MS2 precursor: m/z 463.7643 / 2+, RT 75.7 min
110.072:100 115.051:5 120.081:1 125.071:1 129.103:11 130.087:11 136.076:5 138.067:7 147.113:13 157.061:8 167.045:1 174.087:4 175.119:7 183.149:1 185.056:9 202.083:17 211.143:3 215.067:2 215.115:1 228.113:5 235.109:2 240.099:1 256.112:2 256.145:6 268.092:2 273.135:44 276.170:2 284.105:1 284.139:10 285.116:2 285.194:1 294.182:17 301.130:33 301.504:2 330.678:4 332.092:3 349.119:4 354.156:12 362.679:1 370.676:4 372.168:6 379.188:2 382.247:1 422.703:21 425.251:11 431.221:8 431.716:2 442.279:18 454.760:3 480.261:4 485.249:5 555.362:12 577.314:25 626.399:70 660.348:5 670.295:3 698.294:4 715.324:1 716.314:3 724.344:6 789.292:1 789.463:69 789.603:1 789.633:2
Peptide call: HYAIPLGR
P(correct): 0.50
Could also be: HYALPLGR 0.50
These differ only by I and L, which have the same mass.
Matched peaks for the leading candidate:
110.072,immonium H
136.076,immonium Y
175.119,y(1)
183.149,int. IP-CO
211.143,int. IP
215.115,y(2)-NH3
235.109,int. YA
273.135,a(2)
301.130,b(2)
354.156,b(3)-H2O
372.168,b(3)
425.251,y(4)-NH3
442.279,y(4)
454.760,p-H2O^2+
485.249,b(4)
555.362,y(5)
626.399,y(6)
789.463,y(7)

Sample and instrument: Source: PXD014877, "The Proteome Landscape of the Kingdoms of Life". Sample details: organism: Gallus gallus; fraction: high-pH fraction 7. The digestion used trypsin. Instrument: Q Exactive; fragmentation: HCD.